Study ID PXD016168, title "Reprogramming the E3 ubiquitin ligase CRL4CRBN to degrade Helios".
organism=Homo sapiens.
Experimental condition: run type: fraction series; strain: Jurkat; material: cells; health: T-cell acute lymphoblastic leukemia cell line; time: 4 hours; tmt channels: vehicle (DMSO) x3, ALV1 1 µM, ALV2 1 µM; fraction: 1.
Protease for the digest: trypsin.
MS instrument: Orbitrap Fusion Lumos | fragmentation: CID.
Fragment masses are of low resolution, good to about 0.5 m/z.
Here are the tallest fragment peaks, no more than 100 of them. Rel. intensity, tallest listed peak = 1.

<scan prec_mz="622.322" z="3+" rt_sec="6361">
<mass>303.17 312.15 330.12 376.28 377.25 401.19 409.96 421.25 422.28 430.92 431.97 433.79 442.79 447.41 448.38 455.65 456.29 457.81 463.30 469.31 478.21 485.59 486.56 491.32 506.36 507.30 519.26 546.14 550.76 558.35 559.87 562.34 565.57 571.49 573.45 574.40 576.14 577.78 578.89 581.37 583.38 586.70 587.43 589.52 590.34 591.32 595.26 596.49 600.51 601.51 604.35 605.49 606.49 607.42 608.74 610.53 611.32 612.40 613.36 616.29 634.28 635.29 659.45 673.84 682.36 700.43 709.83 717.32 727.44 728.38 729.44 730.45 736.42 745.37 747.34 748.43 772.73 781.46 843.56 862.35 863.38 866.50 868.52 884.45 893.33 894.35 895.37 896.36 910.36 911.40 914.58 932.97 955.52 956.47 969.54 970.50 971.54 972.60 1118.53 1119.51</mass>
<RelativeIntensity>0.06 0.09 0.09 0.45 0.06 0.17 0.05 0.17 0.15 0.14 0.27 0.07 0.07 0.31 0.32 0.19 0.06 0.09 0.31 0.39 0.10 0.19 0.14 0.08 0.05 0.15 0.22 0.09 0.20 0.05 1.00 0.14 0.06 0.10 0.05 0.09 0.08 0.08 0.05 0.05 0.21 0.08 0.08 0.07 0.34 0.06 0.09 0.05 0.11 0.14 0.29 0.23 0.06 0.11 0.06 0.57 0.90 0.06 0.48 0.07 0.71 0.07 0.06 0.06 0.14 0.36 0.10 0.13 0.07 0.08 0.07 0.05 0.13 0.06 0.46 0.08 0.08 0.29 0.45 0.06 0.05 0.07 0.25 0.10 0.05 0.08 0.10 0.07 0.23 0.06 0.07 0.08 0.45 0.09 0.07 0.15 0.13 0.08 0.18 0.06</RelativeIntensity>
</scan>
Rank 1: (tmt)-LIDEPSAYLDSEQR - secure, 99%
PTMs: a TMT 6/10/11-plex tag on the N-terminus
Calculated mass: 1863.9417 Da
Intensity explained: 36%
Cleavages seen: 10 of 13
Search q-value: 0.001
Peak labels:
303.17 y2
455.65 y7++
456.29 b2
469.31 b7-H2O++
478.21 b7++
491.32 y8++
519.26 y4
550.76 b8-H2O++
559.87 b8++
571.49 b3
583.38 y10++
607.42 b9-H2O++
634.28 y5
635.29 y5 13C
673.84 b10++
682.36 b4-H2O
700.43 b4
717.32 b11++
747.34 y6
748.43 y6 13C
866.50 b6-H2O
884.45 b6
910.36 y7
911.40 y7 13C
955.52 b7
956.47 b7 13C
1118.53 b8
1119.51 b8 13C